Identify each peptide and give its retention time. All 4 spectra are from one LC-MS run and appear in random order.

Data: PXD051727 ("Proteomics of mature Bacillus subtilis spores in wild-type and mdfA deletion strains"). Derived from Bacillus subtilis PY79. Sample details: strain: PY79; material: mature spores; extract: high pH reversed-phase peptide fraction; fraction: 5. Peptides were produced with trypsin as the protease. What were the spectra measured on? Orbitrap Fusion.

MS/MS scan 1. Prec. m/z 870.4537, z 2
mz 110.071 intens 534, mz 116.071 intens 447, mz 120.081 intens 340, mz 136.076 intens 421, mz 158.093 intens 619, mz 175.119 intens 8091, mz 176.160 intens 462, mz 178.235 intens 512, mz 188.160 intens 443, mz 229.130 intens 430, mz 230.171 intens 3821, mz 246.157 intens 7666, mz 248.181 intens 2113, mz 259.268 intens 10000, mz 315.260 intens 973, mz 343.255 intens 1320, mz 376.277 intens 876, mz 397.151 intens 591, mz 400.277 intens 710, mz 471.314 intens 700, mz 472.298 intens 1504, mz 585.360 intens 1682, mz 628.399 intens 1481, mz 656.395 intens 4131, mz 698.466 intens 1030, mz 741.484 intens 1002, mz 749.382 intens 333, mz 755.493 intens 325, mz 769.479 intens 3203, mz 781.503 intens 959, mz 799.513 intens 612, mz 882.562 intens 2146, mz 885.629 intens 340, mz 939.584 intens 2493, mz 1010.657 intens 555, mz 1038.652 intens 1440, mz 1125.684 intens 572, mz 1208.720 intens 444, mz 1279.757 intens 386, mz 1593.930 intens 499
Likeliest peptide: [+229.1629]-LGANAILGVSM[+15.9949]AC[+47.9847]AR [strong]
Identified fragments:
mz 110.071 intens 534 "unassigned", mz 116.071 intens 447 "unassigned", mz 120.081 intens 340 "unassigned", mz 136.076 intens 421 "unassigned", mz 158.093 intens 619 "y1-NH3+", mz 175.119 intens 8091 "y1+", mz 176.160 intens 462 "unassigned", mz 178.235 intens 512 "unassigned", mz 188.160 intens 443 "unassigned", mz 229.130 intens 430 "y2-NH3+", mz 230.171 intens 3821 "cleaved tag", mz 246.157 intens 7666 "y2+", mz 248.181 intens 2113 "unassigned", mz 259.268 intens 10000 "unassigned", mz 315.260 intens 973 "a1+", mz 343.255 intens 1320 "b1+", mz 376.277 intens 876 "unassigned", mz 397.151 intens 591 "y3+", mz 400.277 intens 710 "b2+", mz 471.314 intens 700 "b3+", mz 472.298 intens 1504 "unassigned", mz 585.360 intens 1682 "b4+", mz 628.399 intens 1481 "a5+", mz 656.395 intens 4131 "b5+", mz 698.466 intens 1030 "unassigned", mz 741.484 intens 1002 "a6+", mz 749.382 intens 333 "unassigned", mz 755.493 intens 325 "unassigned", mz 769.479 intens 3203 "b6+", mz 781.503 intens 959 "unassigned", mz 799.513 intens 612 "unassigned", mz 882.562 intens 2146 "b7+", mz 885.629 intens 340 "unassigned", mz 939.584 intens 2493 "b8+", mz 1010.657 intens 555 "a9+", mz 1038.652 intens 1440 "b9+", mz 1125.684 intens 572 "b10+", mz 1208.720 intens 444 "b11-CH4SO+", mz 1279.757 intens 386 "b12-CH4SO+", mz 1593.930 intens 499 "unassigned"
RT: 68.3 min

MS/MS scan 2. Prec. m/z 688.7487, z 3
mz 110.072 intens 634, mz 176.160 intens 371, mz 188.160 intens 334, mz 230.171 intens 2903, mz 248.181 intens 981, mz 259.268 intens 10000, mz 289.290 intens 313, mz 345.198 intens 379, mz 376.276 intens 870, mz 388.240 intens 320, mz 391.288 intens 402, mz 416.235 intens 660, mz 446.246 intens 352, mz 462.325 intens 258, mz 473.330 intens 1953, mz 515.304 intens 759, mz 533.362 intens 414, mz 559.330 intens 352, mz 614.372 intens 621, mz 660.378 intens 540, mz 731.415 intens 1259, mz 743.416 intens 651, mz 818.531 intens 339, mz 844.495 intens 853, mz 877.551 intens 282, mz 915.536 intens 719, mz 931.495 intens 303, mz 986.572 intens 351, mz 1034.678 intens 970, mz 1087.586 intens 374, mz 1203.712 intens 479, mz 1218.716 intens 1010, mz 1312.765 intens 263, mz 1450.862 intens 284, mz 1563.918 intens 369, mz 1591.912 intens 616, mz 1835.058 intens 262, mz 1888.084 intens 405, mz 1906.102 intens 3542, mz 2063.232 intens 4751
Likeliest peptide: [+229.1629]-GEVVETSVGFK[+229.1629]PK[+229.1629] [very strong]
Identified fragments:
mz 110.072 intens 634 "unassigned", mz 176.160 intens 371 "unassigned", mz 188.160 intens 334 "unassigned", mz 230.171 intens 2903 "cleaved tag", mz 248.181 intens 981 "unassigned", mz 259.268 intens 10000 "unassigned", mz 289.290 intens 313 "unassigned", mz 345.198 intens 379 "unassigned", mz 376.276 intens 870 "y1+", mz 388.240 intens 320 "a2+", mz 391.288 intens 402 "unassigned", mz 416.235 intens 660 "b2+", mz 446.246 intens 352 "unassigned", mz 462.325 intens 258 "unassigned", mz 473.330 intens 1953 "y2+", mz 515.304 intens 759 "b3+", mz 533.362 intens 414 "unassigned", mz 559.330 intens 352 "unassigned", mz 614.372 intens 621 "b4+", mz 660.378 intens 540 "unassigned", mz 731.415 intens 1259 "unassigned", mz 743.416 intens 651 "b5+", mz 818.531 intens 339 "unassigned", mz 844.495 intens 853 "unassigned", mz 877.551 intens 282 "unassigned", mz 915.536 intens 719 "unassigned", mz 931.495 intens 303 "b7+", mz 986.572 intens 351 "unassigned", mz 1034.678 intens 970 "y5+", mz 1087.586 intens 374 "b9+", mz 1203.712 intens 479 "unassigned", mz 1218.716 intens 1010 "unassigned", mz 1312.765 intens 263 "unassigned", mz 1450.862 intens 284 "y9+", mz 1563.918 intens 369 "a11+", mz 1591.912 intens 616 "b11+", mz 1835.058 intens 262 "unassigned", mz 1888.084 intens 405 "unassigned", mz 1906.102 intens 3542 "unassigned", mz 2063.232 intens 4751 "unassigned"
RT: 53.0 min

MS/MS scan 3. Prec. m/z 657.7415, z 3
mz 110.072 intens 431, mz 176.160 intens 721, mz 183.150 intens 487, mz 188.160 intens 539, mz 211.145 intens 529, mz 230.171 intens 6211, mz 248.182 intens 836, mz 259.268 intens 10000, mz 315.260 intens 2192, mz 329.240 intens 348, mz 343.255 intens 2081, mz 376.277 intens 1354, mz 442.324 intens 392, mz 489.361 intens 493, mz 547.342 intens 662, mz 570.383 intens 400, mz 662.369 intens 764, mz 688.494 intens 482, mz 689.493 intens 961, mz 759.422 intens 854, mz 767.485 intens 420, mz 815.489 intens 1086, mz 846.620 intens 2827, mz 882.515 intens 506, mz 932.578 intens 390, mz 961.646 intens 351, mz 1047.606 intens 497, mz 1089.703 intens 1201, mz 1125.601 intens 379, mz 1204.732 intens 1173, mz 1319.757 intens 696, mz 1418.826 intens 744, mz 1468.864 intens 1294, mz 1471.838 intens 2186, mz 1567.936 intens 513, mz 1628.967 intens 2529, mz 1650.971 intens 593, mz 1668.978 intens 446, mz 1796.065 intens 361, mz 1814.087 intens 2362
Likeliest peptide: [+229.1629]-LPLVDDQN[+0.9840]K[+229.1629]LK[+229.1629] [very strong]
Identified fragments:
mz 110.072 intens 431 "unassigned", mz 176.160 intens 721 "unassigned", mz 183.150 intens 487 "unassigned", mz 188.160 intens 539 "unassigned", mz 211.145 intens 529 "unassigned", mz 230.171 intens 6211 "cleaved tag", mz 248.182 intens 836 "unassigned", mz 259.268 intens 10000 "unassigned", mz 315.260 intens 2192 "a1+", mz 329.240 intens 348 "unassigned", mz 343.255 intens 2081 "b1+", mz 376.277 intens 1354 "y1+", mz 442.324 intens 392 "unassigned", mz 489.361 intens 493 "y2+", mz 547.342 intens 662 "unassigned", mz 570.383 intens 400 "unassigned", mz 662.369 intens 764 "unassigned", mz 688.494 intens 482 "unassigned", mz 689.493 intens 961 "unassigned", mz 759.422 intens 854 "unassigned", mz 767.485 intens 420 "b5+", mz 815.489 intens 1086 "unassigned", mz 846.620 intens 2827 "y3+", mz 882.515 intens 506 "b6+", mz 932.578 intens 390 "unassigned", mz 961.646 intens 351 "y4+", mz 1047.606 intens 497 "unassigned", mz 1089.703 intens 1201 "y5+", mz 1125.601 intens 379 "b8+", mz 1204.732 intens 1173 "y6+", mz 1319.757 intens 696 "y7+", mz 1418.826 intens 744 "y8+", mz 1468.864 intens 1294 "unassigned", mz 1471.838 intens 2186 "unassigned", mz 1567.936 intens 513 "unassigned", mz 1628.967 intens 2529 "y10+", mz 1650.971 intens 593 "unassigned", mz 1668.978 intens 446 "unassigned", mz 1796.065 intens 361 "unassigned", mz 1814.087 intens 2362 "unassigned"
RT: 65.9 min

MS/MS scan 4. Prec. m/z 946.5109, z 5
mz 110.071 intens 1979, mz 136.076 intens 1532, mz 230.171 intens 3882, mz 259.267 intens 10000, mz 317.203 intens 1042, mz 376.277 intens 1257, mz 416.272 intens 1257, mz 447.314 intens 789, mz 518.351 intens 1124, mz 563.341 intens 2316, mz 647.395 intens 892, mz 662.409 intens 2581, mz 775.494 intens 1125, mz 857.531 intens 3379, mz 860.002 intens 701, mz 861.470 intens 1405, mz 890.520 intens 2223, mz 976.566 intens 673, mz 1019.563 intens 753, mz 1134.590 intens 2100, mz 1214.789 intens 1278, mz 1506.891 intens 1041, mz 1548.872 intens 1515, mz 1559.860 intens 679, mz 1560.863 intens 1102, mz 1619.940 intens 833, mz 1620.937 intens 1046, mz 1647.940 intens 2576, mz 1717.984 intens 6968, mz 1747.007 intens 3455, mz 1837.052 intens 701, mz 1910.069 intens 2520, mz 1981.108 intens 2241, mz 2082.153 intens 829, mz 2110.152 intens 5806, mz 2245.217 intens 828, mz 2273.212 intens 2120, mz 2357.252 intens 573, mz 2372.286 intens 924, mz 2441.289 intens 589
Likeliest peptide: [+229.1629]-SVFVLDEN[+0.9840]GK[+229.1629]VVYAEYVSEATNHPNYEK[+229.1629]PIEAAK[+229.1629] [very strong]
Identified fragments:
mz 110.071 intens 1979 "imm(H)", mz 136.076 intens 1532 "imm(Y)", mz 230.171 intens 3882 "cleaved tag", mz 259.267 intens 10000 "unassigned", mz 317.203 intens 1042 "b1+", mz 376.277 intens 1257 "y1+", mz 416.272 intens 1257 "b2+", mz 447.314 intens 789 "y2+", mz 518.351 intens 1124 "y3+", mz 563.341 intens 2316 "b3+", mz 647.395 intens 892 "y4+", mz 662.409 intens 2581 "b4+", mz 775.494 intens 1125 "b5+", mz 857.531 intens 3379 "y6+", mz 860.002 intens 701 "unassigned", mz 861.470 intens 1405 "int. PNYEK[+229.1629]", mz 890.520 intens 2223 "b6+", mz 976.566 intens 673 "unassigned", mz 1019.563 intens 753 "b7+", mz 1134.590 intens 2100 "b8+", mz 1214.789 intens 1278 "y7+", mz 1506.891 intens 1041 "y9+", mz 1548.872 intens 1515 "b10+", mz 1559.860 intens 679 "unassigned", mz 1560.863 intens 1102 "unassigned", mz 1619.940 intens 833 "a11+", mz 1620.937 intens 1046 "y10+", mz 1647.940 intens 2576 "b11+", mz 1717.984 intens 6968 "y11+", mz 1747.007 intens 3455 "b12+", mz 1837.052 intens 701 "y12-H2O+", mz 1910.069 intens 2520 "b13+", mz 1981.108 intens 2241 "b14+", mz 2082.153 intens 829 "a15+", mz 2110.152 intens 5806 "b15+", mz 2245.217 intens 828 "a16+", mz 2273.212 intens 2120 "b16+", mz 2357.252 intens 573 "y17+", mz 2372.286 intens 924 "b17+", mz 2441.289 intens 589 "b18-H2O+"
RT: 84.7 min